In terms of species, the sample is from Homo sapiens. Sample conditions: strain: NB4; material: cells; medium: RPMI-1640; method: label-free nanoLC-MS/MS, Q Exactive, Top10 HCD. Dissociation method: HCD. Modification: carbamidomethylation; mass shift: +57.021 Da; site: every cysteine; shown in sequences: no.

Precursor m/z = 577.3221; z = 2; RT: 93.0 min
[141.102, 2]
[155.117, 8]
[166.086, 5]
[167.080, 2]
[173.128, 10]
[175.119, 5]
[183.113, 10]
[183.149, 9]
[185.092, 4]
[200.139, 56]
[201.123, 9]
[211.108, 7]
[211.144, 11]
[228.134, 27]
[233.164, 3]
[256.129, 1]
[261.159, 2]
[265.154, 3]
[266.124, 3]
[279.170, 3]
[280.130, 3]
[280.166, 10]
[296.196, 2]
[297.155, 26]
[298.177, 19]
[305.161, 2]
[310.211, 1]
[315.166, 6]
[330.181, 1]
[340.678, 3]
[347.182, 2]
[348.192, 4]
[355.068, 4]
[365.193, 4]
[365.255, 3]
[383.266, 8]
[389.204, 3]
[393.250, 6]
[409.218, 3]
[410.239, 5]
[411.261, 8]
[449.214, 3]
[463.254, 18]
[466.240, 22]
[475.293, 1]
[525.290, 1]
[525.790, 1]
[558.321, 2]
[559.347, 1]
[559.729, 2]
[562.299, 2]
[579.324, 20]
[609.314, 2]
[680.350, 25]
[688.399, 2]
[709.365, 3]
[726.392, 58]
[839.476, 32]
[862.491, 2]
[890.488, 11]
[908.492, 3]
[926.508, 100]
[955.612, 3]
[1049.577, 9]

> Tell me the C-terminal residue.
Arginine, written R.

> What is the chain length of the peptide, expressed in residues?
10 residues long.

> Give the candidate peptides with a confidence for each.
NLSIFLGSFR
Assignment confidence: 99%
Other candidates: none in contention

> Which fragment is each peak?
y1+ +R 175.12, y3+ +SF 409.22, y4+ +G 466.24, y5+ +L 579.32, y6+ +F 726.39, y7+ +I 839.48, y8+ +S 926.51, b2+ +NL 228.13, b3+ +S 315.17, b6+ +IFL 688.40, y2-NH3+ 305.16, y4-NH3+ 449.21, y5-NH3+ 562.30, y6-NH3+ 709.37, y8-H2O+ 908.49, b2-NH3+ 211.11, b3-H2O+ 297.16, b4-H2O+ 410.24, a2+ 200.14, int. LS-CO 173.13, int. LS-H2O 183.11, int. LS 201.12, int. IF-CO 233.16, int. IF 261.16, int. SIF-H2O 330.18, int. SIF 348.19